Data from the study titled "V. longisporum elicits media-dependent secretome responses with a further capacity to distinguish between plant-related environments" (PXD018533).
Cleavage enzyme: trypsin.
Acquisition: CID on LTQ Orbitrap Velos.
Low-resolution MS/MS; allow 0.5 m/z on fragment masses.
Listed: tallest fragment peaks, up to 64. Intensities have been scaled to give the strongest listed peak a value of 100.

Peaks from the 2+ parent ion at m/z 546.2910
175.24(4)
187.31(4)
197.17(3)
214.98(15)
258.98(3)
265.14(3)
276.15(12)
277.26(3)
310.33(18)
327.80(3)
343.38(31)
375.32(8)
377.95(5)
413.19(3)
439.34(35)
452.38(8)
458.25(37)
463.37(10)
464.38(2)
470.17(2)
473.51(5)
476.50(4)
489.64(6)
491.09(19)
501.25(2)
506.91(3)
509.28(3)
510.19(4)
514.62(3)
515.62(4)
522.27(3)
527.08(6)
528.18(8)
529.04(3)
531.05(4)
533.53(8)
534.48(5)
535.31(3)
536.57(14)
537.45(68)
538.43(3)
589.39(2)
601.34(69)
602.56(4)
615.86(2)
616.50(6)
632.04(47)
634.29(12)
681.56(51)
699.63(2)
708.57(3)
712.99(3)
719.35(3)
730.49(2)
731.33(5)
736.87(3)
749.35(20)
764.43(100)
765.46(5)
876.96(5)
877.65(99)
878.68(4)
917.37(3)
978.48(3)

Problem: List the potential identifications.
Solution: LTLYE[Methyl]DPAR (confidence 0.90)

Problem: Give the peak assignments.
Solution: 175.24 [y1] | 187.31 [a2] | 197.17 [b2-H2O] | 214.98 [b2] | 310.33 [b3-H2O] | 343.38 [y3] | 439.34 [y7++] | 458.25 [y4] | 463.37 [a4] | 491.09 [b4] | 537.45 [precursor-H2O++] | 601.34 [y5] | 616.50 [b5-H2O] | 634.29 [b5] | 731.33 [b6-H2O] | 749.35 [b6] | 764.43 [y6] | 765.46 [y6 13C] | 877.65 [y7] | 878.68 [y7 13C] | 917.37 [b8] | 978.48 [y8]